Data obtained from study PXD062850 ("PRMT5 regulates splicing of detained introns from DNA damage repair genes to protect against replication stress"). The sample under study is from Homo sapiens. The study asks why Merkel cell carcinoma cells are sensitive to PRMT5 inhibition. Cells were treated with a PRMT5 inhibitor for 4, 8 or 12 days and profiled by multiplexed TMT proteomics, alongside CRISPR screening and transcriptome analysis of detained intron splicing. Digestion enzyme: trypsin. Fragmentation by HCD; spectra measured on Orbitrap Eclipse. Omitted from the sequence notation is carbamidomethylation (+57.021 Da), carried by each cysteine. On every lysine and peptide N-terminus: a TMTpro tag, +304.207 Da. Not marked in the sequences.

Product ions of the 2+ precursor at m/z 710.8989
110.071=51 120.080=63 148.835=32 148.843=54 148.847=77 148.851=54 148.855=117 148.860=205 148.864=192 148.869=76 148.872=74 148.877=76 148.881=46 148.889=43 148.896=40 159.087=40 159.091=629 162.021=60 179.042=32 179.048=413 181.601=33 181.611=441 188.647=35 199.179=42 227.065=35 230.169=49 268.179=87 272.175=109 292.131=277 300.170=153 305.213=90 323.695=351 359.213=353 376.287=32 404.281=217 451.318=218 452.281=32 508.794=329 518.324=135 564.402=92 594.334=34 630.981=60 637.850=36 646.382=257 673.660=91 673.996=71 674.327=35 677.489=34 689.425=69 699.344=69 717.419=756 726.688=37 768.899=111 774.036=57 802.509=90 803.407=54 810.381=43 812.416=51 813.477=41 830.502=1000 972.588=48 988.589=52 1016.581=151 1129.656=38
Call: VNQAIWLLC [99%]
Modified residues: only the fixed ones
Calculated monoisotopic mass: 1419.7869 Da
Share of listed intensity explained: 51%
From protein: Small ribosomal subunit protein uS7 (RPS5, P46782)
Protein positions: 147-155
Protein's organism: Homo sapiens
Measured neutral mass: 1419.783 Da
Order taken from the database: none
Matched peaks: 159.09 W immonium, 179.05 y_1, 272.18 IW-CO internal, 292.13 y_2, 300.17 IW internal, 305.21 whole tag, 376.29 a_1, 404.28 b_1, 518.32 b_2, 646.38 b_3, 689.43 a_4, 717.42 b_4, 802.51 a_5, 813.48 b_5-NH3, 830.50 b_5, 988.59 a_6, 1016.58 b_6, 1129.66 b_7